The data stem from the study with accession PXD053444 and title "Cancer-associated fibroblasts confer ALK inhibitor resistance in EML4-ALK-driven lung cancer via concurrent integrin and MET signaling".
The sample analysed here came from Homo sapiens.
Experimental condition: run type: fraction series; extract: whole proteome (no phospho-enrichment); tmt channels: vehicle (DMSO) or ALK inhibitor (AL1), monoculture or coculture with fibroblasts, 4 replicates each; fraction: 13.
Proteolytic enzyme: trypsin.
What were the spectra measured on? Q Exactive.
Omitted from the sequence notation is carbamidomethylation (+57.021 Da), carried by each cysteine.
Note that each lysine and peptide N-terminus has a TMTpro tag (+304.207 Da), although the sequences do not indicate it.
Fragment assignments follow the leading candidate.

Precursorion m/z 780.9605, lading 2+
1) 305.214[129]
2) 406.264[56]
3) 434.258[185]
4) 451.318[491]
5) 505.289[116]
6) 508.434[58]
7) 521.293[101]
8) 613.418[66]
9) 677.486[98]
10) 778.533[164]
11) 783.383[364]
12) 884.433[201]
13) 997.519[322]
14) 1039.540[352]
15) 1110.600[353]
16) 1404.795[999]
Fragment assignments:
451.318 → y1
783.383 → b4
1110.600 → b7
997.519 → b6
884.433 → b5
434.258 → b1
778.533 → y4
305.214 → tag ion
505.289 → b2
677.486 → y3
406.264 → a1
Proposed sequence: EAYDTLIK (firm)
PTMs: only the fixed ones
Bond coverage: 6 of 7
Protein's organism: Homo sapiens
Order not fixed by the main ion series: Y3-D4